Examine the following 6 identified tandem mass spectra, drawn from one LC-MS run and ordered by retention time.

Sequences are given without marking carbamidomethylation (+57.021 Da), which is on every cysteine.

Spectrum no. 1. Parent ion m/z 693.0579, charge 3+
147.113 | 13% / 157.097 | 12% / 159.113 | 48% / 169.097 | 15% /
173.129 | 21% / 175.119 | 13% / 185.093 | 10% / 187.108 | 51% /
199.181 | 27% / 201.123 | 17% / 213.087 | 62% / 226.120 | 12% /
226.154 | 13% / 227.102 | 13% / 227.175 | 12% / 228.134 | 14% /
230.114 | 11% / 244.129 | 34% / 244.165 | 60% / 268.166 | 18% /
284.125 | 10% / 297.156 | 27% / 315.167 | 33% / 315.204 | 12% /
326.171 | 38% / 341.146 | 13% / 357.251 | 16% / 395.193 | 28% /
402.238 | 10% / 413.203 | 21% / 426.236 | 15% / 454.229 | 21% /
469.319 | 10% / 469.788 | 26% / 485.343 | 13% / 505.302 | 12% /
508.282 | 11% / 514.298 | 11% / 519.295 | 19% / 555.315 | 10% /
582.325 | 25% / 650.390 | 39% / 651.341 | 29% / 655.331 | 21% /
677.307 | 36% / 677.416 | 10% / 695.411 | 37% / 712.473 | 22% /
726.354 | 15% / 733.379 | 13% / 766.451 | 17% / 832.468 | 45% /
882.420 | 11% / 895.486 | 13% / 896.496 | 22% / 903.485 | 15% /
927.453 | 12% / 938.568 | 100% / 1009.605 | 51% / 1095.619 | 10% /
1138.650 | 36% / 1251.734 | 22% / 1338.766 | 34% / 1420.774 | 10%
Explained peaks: 147.113 y1 +K; 244.165 y2 +P; 357.251 y3 +L; 485.343 y4 +K; 712.473 y7 +GGI; 938.568 y9 +PE; 469.788 y9++; 1009.605 y10 +A; 505.302 y10++; 1138.650 y11 +E; 1251.734 y12 +L; 1338.766 y13 +S; 832.468 y16++ +PDL; 896.496 y18++ +GA; 187.108 b2 +VS; 226.154 y2-H2O; 169.097 b2-H2O; 268.166 b3-H2O; 159.113 a2; 157.097 int. VG; 173.129 int. LS-CO; 185.093 int. PD-CO; 201.123 int. LS; 213.087 int. PD; 226.120 int. GAP; 227.102 int. PE; 228.134 int. VGA; 244.129 int. SVG; 284.125 int. APD; 315.167 int. SVGA; 326.171 int. PDL; 341.146 int. GAPD; 413.203 int. PDLS; 454.229 int. PEGGI; 582.325 int. PEGGIK; 655.331 int. PDLSLE
Candidate: VSVGAPDLSLEAPEGGIKLPK (confidence 0.99)
Mods: none
Error: +2.5 ppm

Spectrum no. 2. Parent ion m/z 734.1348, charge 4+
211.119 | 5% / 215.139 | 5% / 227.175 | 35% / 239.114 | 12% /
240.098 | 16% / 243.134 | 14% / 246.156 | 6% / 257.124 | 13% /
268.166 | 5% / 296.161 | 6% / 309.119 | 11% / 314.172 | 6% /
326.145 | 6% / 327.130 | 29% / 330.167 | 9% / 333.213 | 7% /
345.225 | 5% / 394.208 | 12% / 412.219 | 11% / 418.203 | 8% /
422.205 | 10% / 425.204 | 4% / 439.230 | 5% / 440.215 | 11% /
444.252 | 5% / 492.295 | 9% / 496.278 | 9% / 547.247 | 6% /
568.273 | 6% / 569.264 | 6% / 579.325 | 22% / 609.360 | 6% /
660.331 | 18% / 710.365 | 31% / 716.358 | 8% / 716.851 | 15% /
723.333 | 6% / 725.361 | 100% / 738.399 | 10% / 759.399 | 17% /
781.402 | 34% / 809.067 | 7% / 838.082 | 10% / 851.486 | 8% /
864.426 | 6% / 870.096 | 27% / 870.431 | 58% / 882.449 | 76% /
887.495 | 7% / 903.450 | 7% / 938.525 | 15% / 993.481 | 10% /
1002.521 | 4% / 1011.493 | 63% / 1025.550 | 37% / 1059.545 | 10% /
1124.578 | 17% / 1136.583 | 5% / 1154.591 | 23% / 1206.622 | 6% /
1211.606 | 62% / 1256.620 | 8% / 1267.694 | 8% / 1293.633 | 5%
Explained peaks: 418.203 y4; 547.247 y5 +E; 660.331 y6 +L; 759.399 y7 +V; 887.495 y8 +K; 444.252 y8++; 1002.521 y9 +D; 1059.545 y10 +G; 1206.622 y11 +F; 1293.633 y12 +S; 870.096 y24+++; 227.175 b2 +IL; 870.431 y24+++ M+1
Candidate: ILVPSTGYPRPTATWSFGDKVLEAGDR (confidence 0.90)
Mods: none
Error: +0.6 ppm
Probable second peptide in the scan: QQSLETAMSFVAR, charge 2, m/z 734.37; its peaks: 246.156 y2; 257.124 b2; 345.225 y3; 492.295 y4; 579.325 y5; 710.365 y6; 781.402 y7; 882.449 y8; 1011.493 y9; 1124.578 y10; 1211.606 y11

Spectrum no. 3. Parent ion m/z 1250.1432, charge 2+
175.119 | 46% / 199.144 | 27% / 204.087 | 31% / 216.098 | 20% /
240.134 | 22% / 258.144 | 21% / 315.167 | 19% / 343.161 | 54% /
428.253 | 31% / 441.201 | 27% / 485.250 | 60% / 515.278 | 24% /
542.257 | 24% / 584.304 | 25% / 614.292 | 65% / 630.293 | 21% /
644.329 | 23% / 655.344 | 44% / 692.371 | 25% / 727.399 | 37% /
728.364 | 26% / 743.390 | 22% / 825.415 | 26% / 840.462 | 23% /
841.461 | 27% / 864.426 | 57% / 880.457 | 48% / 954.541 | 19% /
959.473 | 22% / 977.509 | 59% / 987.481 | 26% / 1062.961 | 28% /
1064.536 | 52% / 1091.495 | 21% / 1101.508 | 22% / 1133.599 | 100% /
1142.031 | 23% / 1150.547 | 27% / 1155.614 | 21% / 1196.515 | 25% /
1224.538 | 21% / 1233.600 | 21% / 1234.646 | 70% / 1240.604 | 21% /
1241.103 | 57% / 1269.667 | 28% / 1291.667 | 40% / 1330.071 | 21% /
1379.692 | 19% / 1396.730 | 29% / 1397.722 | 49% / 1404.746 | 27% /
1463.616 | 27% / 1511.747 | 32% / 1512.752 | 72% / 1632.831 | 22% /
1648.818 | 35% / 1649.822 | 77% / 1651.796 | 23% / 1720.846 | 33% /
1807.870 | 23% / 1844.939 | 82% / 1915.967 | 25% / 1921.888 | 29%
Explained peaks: 515.278 y5; 644.329 y6 +E; 743.390 y7 +V; 880.457 y8 +H; 1133.599 y11 +PGV; 1291.667 y13 +SA; 1404.746 y14 +I; 1632.831 y16 +LD; 1844.939 y18 +PD; 1915.967 y19 +A; 343.161 b4; 584.304 b6 +IQ; 655.344 b7 +A; 315.167 a4; 441.201 int. PDLD
Candidate: LGGDIQAPDLDISAPGVHVEGPDVK (confidence 0.90)
Mods: none
Error: +2.6 ppm

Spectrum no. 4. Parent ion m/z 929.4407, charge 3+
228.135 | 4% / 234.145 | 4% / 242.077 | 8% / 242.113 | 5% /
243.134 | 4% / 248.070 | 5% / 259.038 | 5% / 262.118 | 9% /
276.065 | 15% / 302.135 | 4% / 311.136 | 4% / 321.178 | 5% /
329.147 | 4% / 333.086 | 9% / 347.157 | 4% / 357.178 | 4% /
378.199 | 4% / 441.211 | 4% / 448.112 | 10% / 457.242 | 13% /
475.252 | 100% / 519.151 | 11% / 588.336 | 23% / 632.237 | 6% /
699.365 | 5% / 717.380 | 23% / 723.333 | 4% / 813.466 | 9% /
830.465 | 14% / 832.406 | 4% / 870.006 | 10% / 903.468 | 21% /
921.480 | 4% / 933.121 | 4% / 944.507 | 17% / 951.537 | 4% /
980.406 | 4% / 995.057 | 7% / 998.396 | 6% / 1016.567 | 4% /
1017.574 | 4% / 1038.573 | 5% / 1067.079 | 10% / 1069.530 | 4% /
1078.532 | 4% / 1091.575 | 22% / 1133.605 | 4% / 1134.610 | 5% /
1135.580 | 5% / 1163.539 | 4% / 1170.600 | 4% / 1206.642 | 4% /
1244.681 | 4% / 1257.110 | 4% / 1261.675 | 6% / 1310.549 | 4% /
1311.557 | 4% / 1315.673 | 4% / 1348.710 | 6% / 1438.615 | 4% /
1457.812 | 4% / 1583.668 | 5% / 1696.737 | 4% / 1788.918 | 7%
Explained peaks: 234.145 y2 +SK; 321.178 y3 +S; 378.199 y4 +G; 475.252 y5 +P; 588.336 y6 +L; 717.380 y7 +E; 830.465 y8 +I; 944.507 y9 +N; 1091.575 y10 +F; 1261.675 y12 +GI; 1348.710 y13 +S; 1788.918 y18; 276.065 b2 +DC; 333.086 b3 +G; 448.112 b4 +D; 519.151 b5 +A; 632.237 b6 +L; 998.396 b9 +QTH; 1310.549 b13; 1438.615 b14 +Q; 457.242 y5-H2O; 699.365 y7-H2O; 1069.530 y21-NH3++; 248.070 a2; 228.135 int. NI; 242.113 int. PSG; 243.134 int. IE; 262.118 int. FN; 329.147 int. PGSS; 357.178 int. NIE; 441.211 int. PSGAQ; 1311.557 b13 M+1
Candidate: DCGDALQTHPSGAQSGIFNIELPGSSK (confidence 0.99)
Mods: only the fixed ones
Error: +0.9 ppm

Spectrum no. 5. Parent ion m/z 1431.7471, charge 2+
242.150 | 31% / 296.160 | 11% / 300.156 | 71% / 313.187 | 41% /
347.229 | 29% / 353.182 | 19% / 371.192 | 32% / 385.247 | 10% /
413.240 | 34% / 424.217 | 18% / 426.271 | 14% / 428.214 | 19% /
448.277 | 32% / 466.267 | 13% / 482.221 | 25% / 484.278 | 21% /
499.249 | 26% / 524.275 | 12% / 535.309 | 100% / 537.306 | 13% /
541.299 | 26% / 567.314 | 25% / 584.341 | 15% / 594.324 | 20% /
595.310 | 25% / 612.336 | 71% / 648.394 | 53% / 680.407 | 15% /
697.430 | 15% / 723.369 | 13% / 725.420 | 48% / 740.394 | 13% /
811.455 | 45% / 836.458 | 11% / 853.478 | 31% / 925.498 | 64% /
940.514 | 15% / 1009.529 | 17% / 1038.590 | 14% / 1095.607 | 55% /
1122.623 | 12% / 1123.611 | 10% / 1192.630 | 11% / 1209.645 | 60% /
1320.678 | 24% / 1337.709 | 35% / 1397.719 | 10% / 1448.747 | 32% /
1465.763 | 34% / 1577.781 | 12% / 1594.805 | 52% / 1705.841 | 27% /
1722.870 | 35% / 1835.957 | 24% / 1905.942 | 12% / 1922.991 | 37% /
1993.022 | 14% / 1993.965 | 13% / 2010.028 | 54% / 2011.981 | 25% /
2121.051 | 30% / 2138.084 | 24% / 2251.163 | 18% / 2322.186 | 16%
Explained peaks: 347.229 y3 +TVK; 448.277 y4 +T; 535.309 y5 +S; 648.394 y6 +L; 811.455 y7 +Y; 925.498 y8 +N; 1038.590 y9 +L; 1095.607 y10 +G; 1209.645 y11 +N; 1337.709 y12 +Q; 1465.763 y13 +Q; 1594.805 y14 +E; 1722.870 y15 +Q; 1835.957 y16 +L; 1922.991 y17 +S; 2010.028 y18 +S; 2138.084 y19 +Q; 2251.163 y20 +L; 2322.186 y21 +A; 300.156 b3 +LGE; 413.240 b4 +L; 541.299 b5 +Q; 612.336 b6 +A; 725.420 b7 +L; 853.478 b8 +Q; 940.514 b9 +S; 1397.719 b13; 1192.630 y11-NH3; 1320.678 y12-NH3; 1448.747 y13-NH3; 1577.781 y14-NH3; 1705.841 y15-NH3; 1905.942 y17-NH3; 2121.051 y19-NH3; 524.275 b5-NH3; 594.324 b6-H2O; 595.310 b6-NH3; 836.458 b8-NH3; 1009.529 b10-H2O; 1122.623 b11-H2O; 1123.611 b11-NH3; 385.247 a4; 584.341 a6; 242.150 int. LQ; 313.187 int. LQA; 353.182 int. ELQ-H2O; 371.192 int. ELQ; 426.271 int. LQAL; 428.214 int. GELQ; 499.249 int. LQEQ
Candidate: LGELQALQSSLQEQQNGLNYLSTTVK (confidence 0.99)
Mods: none
Error: +0.9 ppm

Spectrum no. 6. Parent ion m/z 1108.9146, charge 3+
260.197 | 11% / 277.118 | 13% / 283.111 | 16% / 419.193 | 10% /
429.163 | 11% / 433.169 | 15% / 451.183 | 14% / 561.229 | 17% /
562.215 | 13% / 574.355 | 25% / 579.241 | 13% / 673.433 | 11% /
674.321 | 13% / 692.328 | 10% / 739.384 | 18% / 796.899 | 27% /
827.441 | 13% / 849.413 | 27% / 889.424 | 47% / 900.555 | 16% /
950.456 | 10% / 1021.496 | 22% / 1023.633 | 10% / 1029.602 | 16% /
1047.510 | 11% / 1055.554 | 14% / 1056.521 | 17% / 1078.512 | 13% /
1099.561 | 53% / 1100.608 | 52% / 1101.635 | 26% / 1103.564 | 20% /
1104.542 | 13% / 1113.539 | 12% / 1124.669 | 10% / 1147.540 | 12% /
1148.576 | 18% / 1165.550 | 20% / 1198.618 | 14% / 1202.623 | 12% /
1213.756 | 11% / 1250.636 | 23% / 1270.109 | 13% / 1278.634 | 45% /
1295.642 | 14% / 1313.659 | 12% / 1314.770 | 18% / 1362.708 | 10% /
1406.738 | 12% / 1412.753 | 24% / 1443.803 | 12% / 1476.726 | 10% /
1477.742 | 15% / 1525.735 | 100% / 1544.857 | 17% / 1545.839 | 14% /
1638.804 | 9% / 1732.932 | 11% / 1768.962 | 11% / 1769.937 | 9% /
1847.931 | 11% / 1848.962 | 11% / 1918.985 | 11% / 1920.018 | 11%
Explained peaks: 260.197 y2 +LK; 574.355 y5 +SNI; 673.433 y6 +V; 900.555 y8 +NI; 1029.602 y9 +E; 1314.770 y12 +TIA; 1443.803 y13 +E; 1544.857 y14 +T; 1732.932 y16 +ST; 1847.931 y17 +D; 1918.985 y18 +A; 849.413 b7; 950.456 b8 +T; 1021.496 b9 +A; 1078.512 b10 +G; 1165.550 b11 +S; 1278.634 b12 +L; 1406.738 b13 +K; 1477.742 b14 +A; 739.384 b14++; 796.899 b15++ +D; 1056.521 b20++; 1148.576 b22++ +IA; 1270.109 b24++ +EN; 1476.726 b28++; 1147.540 b11-H2O; 1047.510 b20-H2O++; 1104.542 b21-NH3++; 1250.636 a12
Candidate: FRLETSDTAGSLKADSTTETIAENIVSNILK (confidence 0.99)
Mods: none
Error: +3.7 ppm

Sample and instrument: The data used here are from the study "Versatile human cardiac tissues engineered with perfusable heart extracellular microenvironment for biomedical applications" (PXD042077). The specimen is from Sus scrofa domesticus. Conditions of this sample: material: decellularized heart extracellular matrix hydrogel. The protease used was trypsin. The instrument was Q Exactive HF, and the fragmentation method was HCD.